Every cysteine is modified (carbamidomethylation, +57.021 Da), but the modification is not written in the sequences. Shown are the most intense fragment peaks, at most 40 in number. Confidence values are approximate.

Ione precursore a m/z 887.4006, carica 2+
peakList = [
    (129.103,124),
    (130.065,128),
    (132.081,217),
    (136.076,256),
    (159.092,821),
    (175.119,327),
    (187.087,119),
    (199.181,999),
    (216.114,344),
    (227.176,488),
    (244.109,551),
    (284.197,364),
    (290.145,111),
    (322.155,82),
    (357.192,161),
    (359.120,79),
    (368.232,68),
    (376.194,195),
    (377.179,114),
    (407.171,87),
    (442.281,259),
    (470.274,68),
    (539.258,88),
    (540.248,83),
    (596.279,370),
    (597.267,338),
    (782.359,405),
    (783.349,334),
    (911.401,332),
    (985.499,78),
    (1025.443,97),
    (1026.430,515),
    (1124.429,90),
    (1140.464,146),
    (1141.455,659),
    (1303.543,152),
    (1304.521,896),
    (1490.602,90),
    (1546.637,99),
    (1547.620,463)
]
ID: ILGWYDN[Deamidated]EWGYSNR (0.99)
PTMs: deamidation on N7; Formula: C82H108N20O25; Calculated monoisotopic mass: 1772.7794 Da; Precursor error: +4.1 ppm; Explained intensity: 79%; Bond coverage: 11 of 13; From protein: Type I glyceraldehyde-3-phosphate dehydrogenase (gap, A0ABY6I3E6); Organism: Streptomyces peucetius; Measured neutral mass: 1772.787 Da; Order not fixed by the main ion series: S12-N13
Annotated peaks:
* 175.119 = y1
* 376.194 = y3
* 539.258 = y4
* 596.279 = y5
* 782.359 = y6
* 911.401 = y7
* 1026.430 = y8
* 1141.455 = y9
* 1304.521 = y10
* 1490.602 = y11
* 1547.620 = y12
* 227.176 = b2
* 284.197 = b3
* 470.274 = b4
* 1124.429 = y9-NH3
* 199.181 = a2
* 442.281 = a4
* 216.114 = int. GW-CO
* 244.109 = int. GW
* 357.192 = int. LGW
* 407.171 = int. GWY
* 136.076 = imm. Y
* 159.092 = imm. W

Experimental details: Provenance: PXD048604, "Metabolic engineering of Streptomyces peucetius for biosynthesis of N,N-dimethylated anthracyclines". Derived from Streptomyces peucetius subsp. caesius. Proteolysis was carried out with trypsin. Tandem mass spectra were obtained on Q Exactive HF by means of HCD fragmentation.